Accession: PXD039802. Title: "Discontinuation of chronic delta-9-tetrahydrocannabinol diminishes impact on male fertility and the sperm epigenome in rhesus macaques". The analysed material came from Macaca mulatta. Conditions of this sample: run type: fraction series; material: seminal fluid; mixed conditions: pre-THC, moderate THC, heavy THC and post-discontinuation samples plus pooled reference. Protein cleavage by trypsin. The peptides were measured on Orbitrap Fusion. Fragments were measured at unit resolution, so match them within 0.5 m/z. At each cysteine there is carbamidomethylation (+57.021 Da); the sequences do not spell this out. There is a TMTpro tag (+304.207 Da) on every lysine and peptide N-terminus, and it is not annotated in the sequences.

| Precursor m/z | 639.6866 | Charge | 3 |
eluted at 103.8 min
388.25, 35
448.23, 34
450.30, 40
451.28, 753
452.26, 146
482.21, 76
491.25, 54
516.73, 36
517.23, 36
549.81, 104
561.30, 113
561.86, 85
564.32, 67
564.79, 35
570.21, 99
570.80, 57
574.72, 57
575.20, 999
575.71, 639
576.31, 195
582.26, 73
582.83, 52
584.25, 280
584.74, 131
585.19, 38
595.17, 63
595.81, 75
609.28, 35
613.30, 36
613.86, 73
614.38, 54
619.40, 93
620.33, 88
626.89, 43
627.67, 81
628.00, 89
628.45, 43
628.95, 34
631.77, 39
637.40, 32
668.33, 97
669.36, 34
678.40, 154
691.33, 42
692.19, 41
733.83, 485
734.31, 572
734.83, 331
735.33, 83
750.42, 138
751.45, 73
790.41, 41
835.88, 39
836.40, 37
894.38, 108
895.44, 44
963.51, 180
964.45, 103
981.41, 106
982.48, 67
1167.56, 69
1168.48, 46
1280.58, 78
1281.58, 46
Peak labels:
575.20  b_7-H2O^2+
451.28  y_1
734.31  b_9^2+
584.25  b_7^2+
963.51  b_6-H2O
452.26  y_1 isotope
750.42  y_3
894.38  b_5
981.41  b_6
964.45  b_6-H2O isotope
668.33  b_3
619.40  y_2-H2O
1280.58  b_8
482.21  b_6-H2O^2+
751.45  y_3 isotope
1167.56  b_7
982.48  b_6 isotope
491.25  b_6^2+
1281.58  b_8 isotope
1168.48  b_7 isotope
895.44  b_5 isotope
631.77  b_8-H2O^2+
669.36  b_3 isotope
637.40  y_2
Interpretation: SEFPESWLWK (confidence 0.99)
Mods: only the fixed ones
Formula: C80[13C]14H135N15[15N]4O23
Order not fixed by the main ion series: S1-F3, P4-E5